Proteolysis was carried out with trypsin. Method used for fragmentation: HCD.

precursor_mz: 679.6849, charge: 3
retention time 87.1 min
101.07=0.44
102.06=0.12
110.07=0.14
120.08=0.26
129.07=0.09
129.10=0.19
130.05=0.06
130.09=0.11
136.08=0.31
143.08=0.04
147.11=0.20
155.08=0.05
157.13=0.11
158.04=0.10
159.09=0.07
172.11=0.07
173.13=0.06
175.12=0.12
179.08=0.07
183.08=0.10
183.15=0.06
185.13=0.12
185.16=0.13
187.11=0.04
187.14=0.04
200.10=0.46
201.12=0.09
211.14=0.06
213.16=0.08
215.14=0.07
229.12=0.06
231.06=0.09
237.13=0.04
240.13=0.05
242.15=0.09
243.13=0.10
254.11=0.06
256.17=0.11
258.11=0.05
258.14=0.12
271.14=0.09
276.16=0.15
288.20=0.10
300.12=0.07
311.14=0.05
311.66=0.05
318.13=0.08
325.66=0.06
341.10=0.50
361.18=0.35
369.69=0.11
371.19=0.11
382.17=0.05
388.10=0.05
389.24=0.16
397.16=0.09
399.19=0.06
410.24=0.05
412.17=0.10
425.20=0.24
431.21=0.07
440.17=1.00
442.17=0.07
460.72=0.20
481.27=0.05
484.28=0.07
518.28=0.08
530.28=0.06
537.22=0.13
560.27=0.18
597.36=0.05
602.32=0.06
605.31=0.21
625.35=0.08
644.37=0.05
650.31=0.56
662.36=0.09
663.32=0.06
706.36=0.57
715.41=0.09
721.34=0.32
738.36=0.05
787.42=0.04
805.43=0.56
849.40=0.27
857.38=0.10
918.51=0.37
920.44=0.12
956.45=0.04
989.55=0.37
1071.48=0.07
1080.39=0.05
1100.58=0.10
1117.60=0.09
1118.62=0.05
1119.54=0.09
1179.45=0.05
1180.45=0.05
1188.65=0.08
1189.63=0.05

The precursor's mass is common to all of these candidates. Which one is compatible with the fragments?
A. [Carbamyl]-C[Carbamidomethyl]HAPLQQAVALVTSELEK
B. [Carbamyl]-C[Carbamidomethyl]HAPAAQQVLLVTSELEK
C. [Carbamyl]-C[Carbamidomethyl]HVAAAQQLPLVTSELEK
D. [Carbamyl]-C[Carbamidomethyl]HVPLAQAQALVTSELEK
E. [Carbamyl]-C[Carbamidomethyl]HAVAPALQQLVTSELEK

D
The b and y ion matches total 13 for A, 11 for B, 12 for C, 23 for D and 12 for E.

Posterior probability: 99%
What each peak is: 101.07 -> imm Q | 102.06 -> imm E | 110.07 -> imm H | 129.10 -> y1-H2O | 130.09 -> y1-NH3 | 147.11 -> y1 | 157.13 -> internal LA-CO | 172.11 -> internal AQ-CO | 173.13 -> internal VT-CO | 183.15 -> internal PL-CO | 185.13 -> internal LA | 185.16 -> internal LV-CO | 200.10 -> internal AQ | 201.12 -> internal VT | 211.14 -> internal PL | 213.16 -> internal LV | 215.14 -> internal EL-CO | 237.13 -> internal HV | 243.13 -> internal EL | 258.14 -> y2-H2O | 271.14 -> internal AQA | 276.16 -> y2 | 325.66 -> b5^2 | 341.10 -> b2 | 361.18 -> b6^2 | 389.24 -> y3 | 410.24 -> internal PLAQ | 412.17 -> a3 | 425.20 -> b7^2 | 431.21 -> internal TSEL | 440.17 -> b3 | 460.72 -> b8^2 | 481.27 -> internal PLAQA | 518.28 -> y4 | 537.22 -> b4 | 560.27 -> b10^2 | 605.31 -> y5 | 650.31 -> b5 | 706.36 -> y6 | 721.34 -> b6 | 787.42 -> y7-H2O | 805.43 -> y7 | 849.40 -> b7 | 918.51 -> y8 | 920.44 -> b8 | 989.55 -> y9 | 1100.58 -> y10-NH3 | 1119.54 -> b10 | 1188.65 -> y11